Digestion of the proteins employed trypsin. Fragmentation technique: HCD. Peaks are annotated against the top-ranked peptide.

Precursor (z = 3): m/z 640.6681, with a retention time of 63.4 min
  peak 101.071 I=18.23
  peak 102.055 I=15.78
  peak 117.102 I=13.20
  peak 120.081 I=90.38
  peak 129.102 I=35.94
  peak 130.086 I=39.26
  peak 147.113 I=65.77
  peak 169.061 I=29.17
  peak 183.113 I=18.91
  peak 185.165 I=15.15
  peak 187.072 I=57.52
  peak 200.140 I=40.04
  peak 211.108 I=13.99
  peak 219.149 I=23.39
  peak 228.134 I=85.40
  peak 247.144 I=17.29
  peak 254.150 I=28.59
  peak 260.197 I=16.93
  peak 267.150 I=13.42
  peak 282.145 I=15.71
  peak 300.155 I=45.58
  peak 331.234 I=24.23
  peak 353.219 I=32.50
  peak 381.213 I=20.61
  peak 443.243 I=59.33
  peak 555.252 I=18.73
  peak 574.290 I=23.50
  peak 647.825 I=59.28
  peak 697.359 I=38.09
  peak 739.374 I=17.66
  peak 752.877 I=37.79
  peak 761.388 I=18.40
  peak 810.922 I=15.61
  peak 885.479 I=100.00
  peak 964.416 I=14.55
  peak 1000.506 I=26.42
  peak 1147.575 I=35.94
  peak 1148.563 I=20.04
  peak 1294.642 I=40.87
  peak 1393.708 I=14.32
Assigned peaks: y1 +K = 147.113; y2 +L = 260.197; y3 +A = 331.234; y8 = 885.479; y8^2 = 443.243; y9 +D = 1000.506; y10 +F = 1147.575; y10^2 = 574.290; y11 +F = 1294.642; y11^2 = 647.825; y12 +V = 1393.708; y12^2 = 697.359; y13^2 +Q = 761.388; y14^2 +V = 810.922; b2 +EG = 187.072; b3 +I = 300.155; y1-H2O = 129.102; y1-NH3 = 130.086; y13-NH3^2 = 752.877; b2-H2O = 169.061; b3-H2O = 282.145; b4-H2O = 381.213; a1 = 102.055; int. VQ-CO = 200.140; int. VF-CO = 219.149; int. VQ = 228.134; int. VF = 247.144; int. PDRAD = 555.252; Imm-Q = 101.071; Imm-F = 120.081
Possible sequences:
#1 EGIVQVFFDPDRADALK - confident
Chemical formula: C87H134N22O27
Calculated mass: 1918.9789 Da
Precursor error: +1.9 ppm
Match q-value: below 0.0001
Neutral mass: 1918.982 Da